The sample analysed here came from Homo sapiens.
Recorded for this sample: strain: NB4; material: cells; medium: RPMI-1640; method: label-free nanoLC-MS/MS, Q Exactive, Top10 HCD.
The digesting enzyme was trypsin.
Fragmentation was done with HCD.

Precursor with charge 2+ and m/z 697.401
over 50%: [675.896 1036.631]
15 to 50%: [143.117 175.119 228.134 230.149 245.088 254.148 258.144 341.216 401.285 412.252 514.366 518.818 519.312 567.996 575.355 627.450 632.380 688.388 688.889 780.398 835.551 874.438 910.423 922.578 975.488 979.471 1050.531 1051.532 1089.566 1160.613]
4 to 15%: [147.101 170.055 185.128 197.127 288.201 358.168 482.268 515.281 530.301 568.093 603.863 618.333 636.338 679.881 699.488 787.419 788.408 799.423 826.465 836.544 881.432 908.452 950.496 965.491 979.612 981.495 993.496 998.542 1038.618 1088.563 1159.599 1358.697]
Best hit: (carb)-SGGLGGSHALLLLR, 0.99
Matched intensity: 44% | Cleavages seen: 12 of 13
Peak labels: 175.119 y1+, 288.201 y2+, 401.285 y3+, 514.366 y4+, 627.450 y5+, 835.551 y7+, 922.578 y8+, 979.612 y9+, 1036.631 y10+, 518.818 y10++, 575.355 y11++, 603.863 y12++, 632.380 y13++, 245.088 b3+, 358.168 b4+, 993.496 b11+, 170.055 b2-H2O+, 975.488 b11-H2O+, 1088.563 b12-H2O+, 688.388 precursor-H2O++, 688.889 precursor-NH3++, 228.134 internal GGL, 1089.566 b12-H2O+ isotope